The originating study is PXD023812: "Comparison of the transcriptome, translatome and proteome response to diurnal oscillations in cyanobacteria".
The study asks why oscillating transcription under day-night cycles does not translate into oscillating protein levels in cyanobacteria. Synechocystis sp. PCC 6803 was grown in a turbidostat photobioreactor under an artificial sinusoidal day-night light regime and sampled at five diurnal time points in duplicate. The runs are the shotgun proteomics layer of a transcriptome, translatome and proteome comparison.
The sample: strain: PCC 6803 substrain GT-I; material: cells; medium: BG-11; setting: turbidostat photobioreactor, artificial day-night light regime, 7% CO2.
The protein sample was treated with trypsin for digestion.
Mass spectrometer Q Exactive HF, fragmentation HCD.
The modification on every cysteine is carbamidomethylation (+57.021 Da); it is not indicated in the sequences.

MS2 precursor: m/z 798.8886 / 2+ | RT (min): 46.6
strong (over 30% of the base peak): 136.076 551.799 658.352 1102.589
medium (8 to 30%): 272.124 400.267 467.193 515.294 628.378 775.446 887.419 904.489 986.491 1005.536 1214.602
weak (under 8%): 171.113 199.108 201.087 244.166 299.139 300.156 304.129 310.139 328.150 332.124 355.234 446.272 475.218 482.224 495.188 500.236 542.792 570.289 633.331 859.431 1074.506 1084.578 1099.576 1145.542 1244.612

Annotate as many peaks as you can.
244.166 = y2 | 400.267 = y3 | 515.294 = y4 | 628.378 = y5 | 775.446 = y6 | 904.489 = y7 | 1005.536 = y8 | 1102.589 = y9 | 551.799 = y9²⁺ | 633.331 = y10²⁺ | 332.124 = b3 | 495.188 = b4 | 1084.578 = y9-H2O | 542.792 = y9-H2O²⁺ | 304.129 = a3 | 467.193 = a4 | 171.113 = internal PT-CO | 199.108 = internal PT | 310.139 = internal PTE-H2O | 328.150 = internal PTE | 475.218 = internal PTEF | 136.076 = imm. Y

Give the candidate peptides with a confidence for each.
{"(pyro)-QGYYPTEFIDRPK": "99%"}

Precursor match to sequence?
Error in ppm: +0.4 (calculated m/z 798.8883).